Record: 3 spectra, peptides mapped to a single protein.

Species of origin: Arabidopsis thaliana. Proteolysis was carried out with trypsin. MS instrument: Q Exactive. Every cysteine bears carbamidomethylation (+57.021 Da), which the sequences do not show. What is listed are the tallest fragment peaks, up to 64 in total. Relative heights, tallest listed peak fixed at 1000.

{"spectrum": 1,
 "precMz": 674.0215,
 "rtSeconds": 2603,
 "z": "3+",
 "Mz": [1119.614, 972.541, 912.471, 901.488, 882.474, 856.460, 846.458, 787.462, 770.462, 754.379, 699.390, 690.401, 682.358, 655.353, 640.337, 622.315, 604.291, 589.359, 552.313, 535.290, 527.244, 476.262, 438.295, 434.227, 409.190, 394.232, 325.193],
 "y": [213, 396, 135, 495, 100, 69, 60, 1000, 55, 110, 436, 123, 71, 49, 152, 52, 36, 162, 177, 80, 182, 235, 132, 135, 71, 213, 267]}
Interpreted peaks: 589.359 y5, 690.401 y6 +T, 787.462 y7 +P, 394.232 y7^2+, 901.488 y8 +N, 972.541 y9 +A, 1119.614 y10 +F, 527.244 b5, 640.337 b6 +L, 754.379 b7 +N, 682.358 y12-NH3^2+, 622.315 b6-H2O, 409.190 internal NFF, 552.313 internal PQVLN, 699.390 internal PQVLNF
Call: SDPQVLNFFANPTITVEK [very strong, 99%]

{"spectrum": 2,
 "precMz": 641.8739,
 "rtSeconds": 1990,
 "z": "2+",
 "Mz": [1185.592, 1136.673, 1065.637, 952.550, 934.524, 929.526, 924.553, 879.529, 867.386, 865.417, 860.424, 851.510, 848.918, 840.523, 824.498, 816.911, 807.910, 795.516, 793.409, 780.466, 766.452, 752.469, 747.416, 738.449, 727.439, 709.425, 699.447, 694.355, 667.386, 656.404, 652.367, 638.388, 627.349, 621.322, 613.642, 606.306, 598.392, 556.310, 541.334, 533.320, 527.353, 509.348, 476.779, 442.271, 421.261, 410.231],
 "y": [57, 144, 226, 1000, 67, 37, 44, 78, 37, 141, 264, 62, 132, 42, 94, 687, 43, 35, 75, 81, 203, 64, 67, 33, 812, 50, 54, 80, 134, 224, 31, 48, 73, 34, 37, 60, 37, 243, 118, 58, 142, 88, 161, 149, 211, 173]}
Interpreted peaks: 556.310 y5, 627.349 y6 +A, 527.353 b5, 656.404 b6 +E, 727.439 b7 +A, 824.498 b8 +P, 952.550 b9 +Q, 476.779 b9^2+, 1065.637 b10 +L, 533.320 b10^2+, 1136.673 b11 +A, 509.348 b5-H2O, 638.388 b6-H2O, 709.425 b7-H2O, 699.447 a7, 924.553 a9, 442.271 internal KLEA
Call: SVVKLEAPQLAQ [very strong, 99%]

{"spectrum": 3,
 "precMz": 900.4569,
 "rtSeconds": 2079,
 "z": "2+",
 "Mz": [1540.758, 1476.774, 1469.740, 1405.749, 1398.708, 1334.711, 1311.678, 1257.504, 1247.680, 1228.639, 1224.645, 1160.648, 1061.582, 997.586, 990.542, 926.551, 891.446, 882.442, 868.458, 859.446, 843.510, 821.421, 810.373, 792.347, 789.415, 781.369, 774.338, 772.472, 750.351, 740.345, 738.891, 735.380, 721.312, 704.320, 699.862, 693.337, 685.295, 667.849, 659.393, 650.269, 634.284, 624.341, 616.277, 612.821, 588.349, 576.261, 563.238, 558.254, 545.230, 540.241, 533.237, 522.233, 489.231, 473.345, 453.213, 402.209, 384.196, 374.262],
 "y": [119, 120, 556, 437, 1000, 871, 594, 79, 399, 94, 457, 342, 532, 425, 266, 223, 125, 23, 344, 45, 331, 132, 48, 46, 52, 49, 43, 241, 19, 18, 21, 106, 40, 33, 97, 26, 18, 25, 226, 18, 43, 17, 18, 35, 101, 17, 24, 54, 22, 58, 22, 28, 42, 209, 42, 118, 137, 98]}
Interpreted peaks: 588.349 y5, 659.393 y6 +A, 772.472 y7 +L, 843.510 y8 +A, 990.542 y9 +M[Oxidation], 1061.582 y10 +A, 1224.645 y11 +Y, 612.821 y11^2+, 1311.678 y12 +S, 1398.708 y13 +S, 699.862 y13^2+, 1469.740 y14 +A, 735.380 y14^2+, 821.421 y16^2+ +TA, 489.231 b6, 576.261 b7 +S, 810.373 b9 +YA, 926.551 y9-CH4SO, 997.586 y10-CH4SO, 1160.648 y11-CH4SO, 1247.680 y12-CH4SO, 1334.711 y13-CH4SO, 1405.749 y14-CH4SO, 789.415 y16-CH4SO^2+, 558.254 b7-H2O, 721.312 b8-H2O, 792.347 b9-H2O, 868.458 precursor-CH4SO^2+, 891.446 precursor-H2O^2+
Call: SATAASSYAM[Oxidation]ALADVAKR [very strong, 99%]

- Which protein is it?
  ATP synthase subunit delta, chloroplastic (ATPD, Q9SSS9).

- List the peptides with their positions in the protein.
  SATAASSYAMALADVAKR (48-65), SDPQVLNFFANPTITVEK (84-101), SVVKLEAPQLAQ (159-170).

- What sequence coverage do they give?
  48/234 residues (21%).